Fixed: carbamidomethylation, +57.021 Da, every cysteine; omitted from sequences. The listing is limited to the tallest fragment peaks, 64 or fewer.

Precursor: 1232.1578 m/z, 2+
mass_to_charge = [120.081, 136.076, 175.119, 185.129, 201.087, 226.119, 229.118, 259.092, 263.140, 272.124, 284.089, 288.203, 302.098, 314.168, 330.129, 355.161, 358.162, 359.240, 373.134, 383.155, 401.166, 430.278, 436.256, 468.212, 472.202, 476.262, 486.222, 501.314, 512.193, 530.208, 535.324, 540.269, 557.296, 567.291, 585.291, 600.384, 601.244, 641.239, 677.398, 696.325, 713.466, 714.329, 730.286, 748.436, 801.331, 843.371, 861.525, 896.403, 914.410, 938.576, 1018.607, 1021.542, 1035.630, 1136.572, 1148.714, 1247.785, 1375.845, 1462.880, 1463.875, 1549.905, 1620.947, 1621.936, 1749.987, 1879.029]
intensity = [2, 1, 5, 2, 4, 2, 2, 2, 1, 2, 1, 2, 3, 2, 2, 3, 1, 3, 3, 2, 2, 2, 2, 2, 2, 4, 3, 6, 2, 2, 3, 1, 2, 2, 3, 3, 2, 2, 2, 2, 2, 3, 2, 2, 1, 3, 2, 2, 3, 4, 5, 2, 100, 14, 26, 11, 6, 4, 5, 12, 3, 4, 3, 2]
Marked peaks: 175.119 y1 +R, 288.203 y2 +I, 359.240 y3 +A, 430.278 y4 +A, 501.314 y5 +A, 600.384 y6 +V, 713.466 y7 +L, 938.576 y9 +PQ, 1035.630 y10 +P, 1148.714 y11 +L, 1247.785 y12 +V, 1375.845 y13 +Q, 1462.880 y14 +S, 1549.905 y15 +S, 1620.947 y16 +A, 1749.987 y17 +E, 1879.029 y18 +E, 185.129 b2 +LA, 314.168 b3 +E, 486.222 b5 +GD, 585.291 b6 +V, 714.329 b7 +E, 843.371 b8 +E, 914.410 b9 +A, 1018.607 y10-NH3, 468.212 b5-H2O, 696.325 b7-H2O, 896.403 b9-H2O, 557.296 a6, 201.087 int(AE), 226.119 int(PQ), 229.118 int(VE), 259.092 int(EE), 272.124 int(GDV), 284.089 int(EGD-H2O), 302.098 int(EGD), 330.129 int(EEA), 358.162 int(VEE), 373.134 int(AEGD), 401.166 int(EGDV), 436.256 int(LPPQ), 535.324 int(PPQLV), 1463.875 y14 M+1
Candidate: LAEGDVEEASSQVLPPQLVAAAIR (0.99)
PTMs: none
Elemental formula: C107H179N29O37
Monoisotopic mass: 2462.3017 Da
Error: -0.3 ppm
Intensity explained: 83%
Backbone bonds with an ion: 20 of 23
Observed mass: 2462.301 Da

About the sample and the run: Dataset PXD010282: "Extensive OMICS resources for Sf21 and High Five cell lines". The study covers Spodoptera frugiperda and Trichoplusia ni. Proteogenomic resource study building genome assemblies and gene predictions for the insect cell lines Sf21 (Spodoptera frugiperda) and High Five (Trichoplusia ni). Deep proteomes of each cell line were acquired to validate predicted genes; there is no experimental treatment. Conditions of this sample: strain: Sf21; material: cells; extract: tryptic peptides, high pH reversed-phase prefractionated; method: MaxQuant Andromeda peak list, HCD FTMS. Digestion was done with trypsin. The peak lists were processed by MaxQuant, which moves fragments of known charge to their 1+ m/z.